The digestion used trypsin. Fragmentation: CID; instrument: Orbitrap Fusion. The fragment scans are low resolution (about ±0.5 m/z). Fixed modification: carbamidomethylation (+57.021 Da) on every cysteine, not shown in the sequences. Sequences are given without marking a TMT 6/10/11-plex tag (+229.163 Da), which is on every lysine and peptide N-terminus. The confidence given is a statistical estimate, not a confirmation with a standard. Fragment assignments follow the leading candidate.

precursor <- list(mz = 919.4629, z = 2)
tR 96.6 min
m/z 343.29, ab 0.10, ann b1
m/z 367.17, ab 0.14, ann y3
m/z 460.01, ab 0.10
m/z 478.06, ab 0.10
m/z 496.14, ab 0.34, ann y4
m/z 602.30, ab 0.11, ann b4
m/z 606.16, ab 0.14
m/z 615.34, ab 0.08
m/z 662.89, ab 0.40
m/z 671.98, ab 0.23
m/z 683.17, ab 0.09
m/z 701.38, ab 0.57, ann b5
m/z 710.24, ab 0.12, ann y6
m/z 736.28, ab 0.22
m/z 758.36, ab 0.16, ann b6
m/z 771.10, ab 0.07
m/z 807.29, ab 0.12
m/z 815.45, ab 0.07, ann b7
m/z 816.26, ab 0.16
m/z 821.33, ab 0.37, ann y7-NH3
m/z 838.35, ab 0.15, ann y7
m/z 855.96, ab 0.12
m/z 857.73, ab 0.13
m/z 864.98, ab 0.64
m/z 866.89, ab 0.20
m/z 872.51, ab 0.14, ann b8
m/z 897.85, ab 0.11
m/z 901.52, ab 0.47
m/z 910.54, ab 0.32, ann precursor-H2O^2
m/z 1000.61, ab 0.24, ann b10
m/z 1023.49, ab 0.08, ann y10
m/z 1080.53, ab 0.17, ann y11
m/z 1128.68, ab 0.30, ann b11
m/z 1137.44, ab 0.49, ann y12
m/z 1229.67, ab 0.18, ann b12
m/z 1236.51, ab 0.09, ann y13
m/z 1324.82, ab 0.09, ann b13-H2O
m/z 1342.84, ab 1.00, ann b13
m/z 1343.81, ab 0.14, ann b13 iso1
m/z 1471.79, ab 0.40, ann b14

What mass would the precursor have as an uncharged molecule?
1836.911 Da [(m/z − 1.00728) × 2].

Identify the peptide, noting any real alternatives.
LTGTVGGGGAQTIECTS
Assignment confidence: 0.99

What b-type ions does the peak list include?
b1, b4, b5, b6, b7, b8, b10, b11, b12, b13 and b14.

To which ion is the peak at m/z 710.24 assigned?
Assignment for m/z 710.24: y6, i.e. the last 6 residues (TIECTS), charge 1+.

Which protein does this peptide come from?
Adhesin domain-containing protein (PAPYR_3462, A0ABQ8USU1), residues 434 to 450.